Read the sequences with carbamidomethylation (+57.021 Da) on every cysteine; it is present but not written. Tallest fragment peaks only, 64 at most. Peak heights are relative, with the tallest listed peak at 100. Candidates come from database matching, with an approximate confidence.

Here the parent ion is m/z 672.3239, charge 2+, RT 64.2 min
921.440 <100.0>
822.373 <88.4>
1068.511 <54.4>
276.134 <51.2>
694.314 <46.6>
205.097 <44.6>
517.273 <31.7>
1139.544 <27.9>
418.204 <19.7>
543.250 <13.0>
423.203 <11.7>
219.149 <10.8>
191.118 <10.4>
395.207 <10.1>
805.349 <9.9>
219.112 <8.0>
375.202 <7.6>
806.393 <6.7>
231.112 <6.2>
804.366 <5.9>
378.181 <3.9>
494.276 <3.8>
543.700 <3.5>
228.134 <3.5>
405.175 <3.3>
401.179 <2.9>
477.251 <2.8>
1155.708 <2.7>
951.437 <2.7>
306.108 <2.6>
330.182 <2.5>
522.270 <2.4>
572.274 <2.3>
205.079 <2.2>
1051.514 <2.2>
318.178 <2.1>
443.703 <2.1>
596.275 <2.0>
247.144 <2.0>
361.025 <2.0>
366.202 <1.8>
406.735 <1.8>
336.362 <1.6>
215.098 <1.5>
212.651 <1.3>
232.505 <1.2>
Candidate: GFAFVQLSSAMDA (secure)
Error: +7.8 ppm | Backbone bonds with an ion: 6 of 12 | Source protein: RNA-binding protein 5 (RBM5, P52756) | Position in protein: 275-287 | Measured neutral mass: 1342.633 Da
Labelled peaks: internal FA-CO (191.118) | y2 (205.079) | b2 (205.097) | internal FA (219.112) | internal FV-CO (219.149) | internal VQ (228.134) | internal FV (247.144) | b3 (276.134) | internal FVQ (375.202) | a4 (395.207) | b4 (423.203) | a5 (494.276) | b5 (522.270) | y7 (694.314) | y8-H2O (804.366) | y8-NH3 (805.349) | y8 (822.373) | y9 (921.440) | y10 (1068.511) | b11 (1139.544)

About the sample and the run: Organism(s): Homo sapiens. Recorded for this sample: material: exosomes (extracellular vesicles) from AML blasts; clinical group: acute myeloid leukemia; method: LC-MS/MS, Q Exactive. Peptides were fragmented with HCD.